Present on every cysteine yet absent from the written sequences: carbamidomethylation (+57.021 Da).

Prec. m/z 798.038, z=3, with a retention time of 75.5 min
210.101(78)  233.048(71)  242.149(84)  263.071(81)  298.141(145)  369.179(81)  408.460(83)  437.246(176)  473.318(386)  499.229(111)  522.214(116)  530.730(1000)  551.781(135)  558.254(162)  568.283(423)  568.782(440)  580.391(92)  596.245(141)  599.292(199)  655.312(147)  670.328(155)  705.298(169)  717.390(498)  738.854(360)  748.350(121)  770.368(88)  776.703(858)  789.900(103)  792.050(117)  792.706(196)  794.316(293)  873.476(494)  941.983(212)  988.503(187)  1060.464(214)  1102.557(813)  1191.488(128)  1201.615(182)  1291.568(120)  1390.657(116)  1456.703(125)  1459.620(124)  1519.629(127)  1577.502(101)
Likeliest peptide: NQREAAQM[+15.9949]DMVNDGVEDLRGK [probable]
Modifications: oxidation on M8
Intensity explained: 59%
Bond coverage: 9 of 20
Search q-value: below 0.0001
From protein: Glutathione S-transferase P 1 (Gstp1, P19157)
Species: Mus musculus
Observed mass: 2391.092 Da
Annotation: [(473.32, "y(4)"), (717.39, "y(6) +ED"), (873.48, "y(8) +GV"), (437.25, "y(8)++"), (988.50, "y(9) +D"), (1102.56, "y(10) +N"), (551.78, "y(10)++"), (1201.62, "y(11) +V"), (599.29, "b(5)"), (670.33, "b(6) +A"), (1060.46, "b(9) +QM[+15.9949]D"), (530.73, "b(9)++"), (1191.49, "b(10) +M"), (596.25, "b(10)++"), (1519.63, "b(13) +VND"), (522.21, "b(9)-NH3++"), (776.70, "precursor-CH4SO+++"), (263.07, "internal M[+15.9949]D")]

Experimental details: In terms of species, the sample is from Mus musculus. Experimental condition: material: primary hepatocytes; genotype: liver-specific Cluh knockout. Proteins were digested with trypsin. Spectra from Q Exactive, fragmentation method HCD.